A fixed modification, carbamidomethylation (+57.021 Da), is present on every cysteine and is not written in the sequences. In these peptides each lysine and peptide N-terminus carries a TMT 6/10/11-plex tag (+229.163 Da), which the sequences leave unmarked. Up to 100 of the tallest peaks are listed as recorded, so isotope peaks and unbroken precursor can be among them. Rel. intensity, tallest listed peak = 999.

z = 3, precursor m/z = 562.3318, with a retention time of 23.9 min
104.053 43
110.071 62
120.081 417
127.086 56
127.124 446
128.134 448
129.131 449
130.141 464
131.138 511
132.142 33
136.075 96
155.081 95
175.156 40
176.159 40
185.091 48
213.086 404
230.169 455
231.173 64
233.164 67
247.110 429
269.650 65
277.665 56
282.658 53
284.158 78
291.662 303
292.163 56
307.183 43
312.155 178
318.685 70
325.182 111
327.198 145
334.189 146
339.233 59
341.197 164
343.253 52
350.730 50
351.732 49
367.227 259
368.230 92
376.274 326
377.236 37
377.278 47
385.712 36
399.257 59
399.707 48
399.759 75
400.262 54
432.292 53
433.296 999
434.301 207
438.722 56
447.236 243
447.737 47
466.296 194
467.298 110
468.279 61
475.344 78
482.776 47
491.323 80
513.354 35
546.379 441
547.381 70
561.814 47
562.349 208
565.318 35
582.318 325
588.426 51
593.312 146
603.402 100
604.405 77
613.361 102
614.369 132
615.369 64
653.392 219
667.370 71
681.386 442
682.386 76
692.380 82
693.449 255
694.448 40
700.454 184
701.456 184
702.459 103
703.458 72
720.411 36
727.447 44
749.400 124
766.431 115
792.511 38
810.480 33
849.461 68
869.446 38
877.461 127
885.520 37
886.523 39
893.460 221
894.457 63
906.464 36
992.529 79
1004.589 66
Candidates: {"HTNVPDVFLGK": 0.99}
Precursor error: +1.3 ppm; Matched intensity: 65%; Measured neutral mass: 1683.974 Da; Order not fixed by the main ion series: P5-D6
Fragment matches: {"110.071": "immonium H", "120.081": "immonium F", "127.124": "reporter ion", "128.134": "reporter ion", "129.131": "reporter ion", "130.141": "reporter ion", "131.138": "reporter ion", "132.142": "reporter ion isotope", "185.091": "internal PD-28", "213.086": "internal PD", "230.169": "intact tag", "231.173": "intact tag isotope", "282.658": "b(3)-18^2+", "291.662": "b(3)^2+", "292.163": "b(3)^2+ isotope", "312.155": "internal VPD", "339.233": "a(1)", "341.197": "b(4)^2+", "367.227": "b(1)", "368.230": "b(1) isotope", "376.274": "y(1)", "377.278": "y(1) isotope", "433.296": "y(2)", "434.301": "y(2) isotope", "438.722": "b(6)-17^2+", "447.236": "b(6)^2+", "447.737": "b(6)^2+ isotope", "468.279": "b(2)", "546.379": "y(3)", "547.381": "y(3) isotope", "582.318": "b(3)", "653.392": "a(4)", "681.386": "b(4)", "682.386": "b(4) isotope", "693.449": "y(4)", "694.448": "y(4) isotope", "792.511": "y(5)", "893.460": "b(6)", "894.457": "b(6) isotope", "992.529": "b(7)", "1004.589": "y(7)"}

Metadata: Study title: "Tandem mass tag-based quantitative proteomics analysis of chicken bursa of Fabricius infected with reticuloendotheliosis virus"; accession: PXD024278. Sampled organism(s): Gallus gallus. Recorded for this sample: strain: specific-pathogen-free chicken; material: bursa of Fabricius; fraction: 8. Protease for the digest: trypsin. These are HCD spectra acquired on Q Exactive Plus.